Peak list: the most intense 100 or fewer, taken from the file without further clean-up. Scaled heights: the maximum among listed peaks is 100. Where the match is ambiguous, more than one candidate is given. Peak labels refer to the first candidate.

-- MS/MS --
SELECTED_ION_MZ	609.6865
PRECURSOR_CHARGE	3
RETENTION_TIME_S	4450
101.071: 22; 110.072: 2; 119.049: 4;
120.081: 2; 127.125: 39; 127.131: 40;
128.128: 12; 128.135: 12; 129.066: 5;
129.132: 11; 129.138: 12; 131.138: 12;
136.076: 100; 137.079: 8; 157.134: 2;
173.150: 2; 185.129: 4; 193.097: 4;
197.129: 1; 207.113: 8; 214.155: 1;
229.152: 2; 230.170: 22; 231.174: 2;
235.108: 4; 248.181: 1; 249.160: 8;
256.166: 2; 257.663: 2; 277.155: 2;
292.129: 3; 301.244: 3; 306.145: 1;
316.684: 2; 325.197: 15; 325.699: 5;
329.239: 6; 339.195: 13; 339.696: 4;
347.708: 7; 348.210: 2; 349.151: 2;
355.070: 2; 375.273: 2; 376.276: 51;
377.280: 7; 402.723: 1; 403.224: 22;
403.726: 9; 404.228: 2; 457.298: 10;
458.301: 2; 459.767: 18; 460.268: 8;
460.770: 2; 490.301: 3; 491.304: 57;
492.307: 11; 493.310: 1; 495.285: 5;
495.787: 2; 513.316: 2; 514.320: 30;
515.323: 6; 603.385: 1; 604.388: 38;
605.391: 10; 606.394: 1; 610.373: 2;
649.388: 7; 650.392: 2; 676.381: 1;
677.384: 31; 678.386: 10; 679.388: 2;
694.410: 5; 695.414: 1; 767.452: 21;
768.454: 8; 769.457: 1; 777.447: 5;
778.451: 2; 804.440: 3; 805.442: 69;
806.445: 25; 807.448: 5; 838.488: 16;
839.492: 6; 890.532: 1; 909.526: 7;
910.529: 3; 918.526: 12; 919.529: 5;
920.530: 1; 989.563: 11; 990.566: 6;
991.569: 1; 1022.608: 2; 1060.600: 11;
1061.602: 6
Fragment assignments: 101.07: immonium Q, 127.13: reporter, 127.13: reporter, 128.13: reporter, 128.14: reporter, 129.13: reporter, 129.14: reporter, 131.14: reporter, 136.08: immonium Y, 137.08: immonium Y isotope, 157.13: internal LA-CO, 185.13: internal LA, 207.11: internal AY-CO, 230.17: tag ion, 231.17: tag ion isotope, 235.11: internal AY, 249.16: internal YL-CO, 256.17: internal LAA, 277.16: internal YL, 292.13: internal YQ, 301.24: a1, 306.15: internal AAY, 329.24: b1, 349.15: internal QGY, 376.28: y1, 377.28: y1 isotope, 457.30: b2, 458.30: b2 isotope, 491.30: y2, 492.31: y2 isotope, 493.31: y2 2nd isotope, 514.32: b3, 515.32: b3 isotope, 604.39: y3, 605.39: y3 isotope, 606.39: y3 2nd isotope, 649.39: a4, 650.39: a4 isotope, 677.38: b4, 678.39: b4 isotope, 679.39: b4 2nd isotope, 767.45: y4, 768.45: y4 isotope, 769.46: y4 2nd isotope, 777.45: a5, 778.45: a5 isotope, 805.44: b5, 806.45: b5 isotope, 807.45: b5 2nd isotope, 838.49: y5, 839.49: y5 isotope, 890.53: a6, 909.53: y6, 910.53: y6 isotope, 918.53: b6, 919.53: b6 isotope, 920.53: b6 2nd isotope, 989.56: b7, 990.57: b7 isotope, 991.57: b7 2nd isotope, 1022.61: y7, 1060.60: b8, 1061.60: b8 isotope
Proposed sequence: [TMT6plex]-VQGYQLAAYLDK[TMT6plex]
Estimated probability: 99%
Monoisotopic mass: 1826.0344 Da
Share of listed intensity explained: 84%
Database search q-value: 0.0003
From protein: Uncharacterized protein (LOC100534459, I3JKA2)
Position in protein: 1330-1341
Protein's organism: Oreochromis niloticus
Order not fixed by the main ion series: none

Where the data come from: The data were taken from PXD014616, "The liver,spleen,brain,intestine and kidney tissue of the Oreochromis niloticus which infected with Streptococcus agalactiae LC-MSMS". Sample source (organism): Oreochromis niloticus niloticus. Experimental condition: fraction: 5. The protease here was trypsin. Precursors were fragmented using HCD; instrument: Q Exactive.